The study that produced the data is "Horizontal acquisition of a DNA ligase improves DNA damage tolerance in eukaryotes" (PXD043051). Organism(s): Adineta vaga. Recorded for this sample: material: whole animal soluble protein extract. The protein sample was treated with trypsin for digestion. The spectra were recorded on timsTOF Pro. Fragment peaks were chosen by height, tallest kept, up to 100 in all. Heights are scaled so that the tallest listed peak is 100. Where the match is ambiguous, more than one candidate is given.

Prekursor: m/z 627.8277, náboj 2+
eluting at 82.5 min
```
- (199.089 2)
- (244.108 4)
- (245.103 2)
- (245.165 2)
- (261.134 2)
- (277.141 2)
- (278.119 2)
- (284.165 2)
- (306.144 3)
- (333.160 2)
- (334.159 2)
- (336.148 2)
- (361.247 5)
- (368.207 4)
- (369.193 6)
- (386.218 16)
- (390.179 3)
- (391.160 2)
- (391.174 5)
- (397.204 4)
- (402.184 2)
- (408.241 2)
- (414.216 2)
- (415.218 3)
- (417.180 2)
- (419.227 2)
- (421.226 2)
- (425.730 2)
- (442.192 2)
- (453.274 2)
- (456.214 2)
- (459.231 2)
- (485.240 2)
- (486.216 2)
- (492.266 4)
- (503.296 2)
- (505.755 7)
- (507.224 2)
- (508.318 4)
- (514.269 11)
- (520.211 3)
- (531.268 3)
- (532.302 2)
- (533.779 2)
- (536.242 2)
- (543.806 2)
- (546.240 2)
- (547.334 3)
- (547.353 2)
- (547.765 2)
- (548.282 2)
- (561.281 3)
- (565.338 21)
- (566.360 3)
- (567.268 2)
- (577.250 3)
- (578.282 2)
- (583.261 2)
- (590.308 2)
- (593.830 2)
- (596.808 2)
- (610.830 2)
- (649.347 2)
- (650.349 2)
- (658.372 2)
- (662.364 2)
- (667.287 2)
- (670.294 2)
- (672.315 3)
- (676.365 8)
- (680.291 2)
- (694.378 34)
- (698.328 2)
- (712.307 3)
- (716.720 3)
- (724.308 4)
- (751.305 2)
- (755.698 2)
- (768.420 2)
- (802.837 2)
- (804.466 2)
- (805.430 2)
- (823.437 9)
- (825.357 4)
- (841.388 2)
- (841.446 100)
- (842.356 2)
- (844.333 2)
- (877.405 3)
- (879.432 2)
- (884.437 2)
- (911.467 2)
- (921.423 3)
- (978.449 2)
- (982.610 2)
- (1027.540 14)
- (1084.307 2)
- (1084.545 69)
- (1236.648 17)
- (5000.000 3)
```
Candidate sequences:
1) GIGWFEGFTLK (prob. 99%)
Modified residues: none; Chemical formula: C62H87N13O15; Precursor mass error: -2.9 ppm; Share of listed intensity explained: 62%; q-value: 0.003; Measured neutral mass: 1253.641 Da
Annotated peaks:
361.247 → y3 +TLK
508.318 → y4 +F
565.338 → y5 +G
694.378 → y6 +E
841.446 → y7 +F
421.226 → y7++
1027.540 → y8 +W
514.269 → y8++
1084.545 → y9 +G
414.216 → b4
561.281 → b5 +F
547.334 → y5-H2O
676.365 → y6-H2O
823.437 → y7-H2O
505.755 → y8-NH3++
533.779 → y9-H2O++
590.308 → y10-H2O++
672.315 → b6-H2O
386.218 → a4
244.108 → int GW
306.144 → int GFT
334.159 → int WF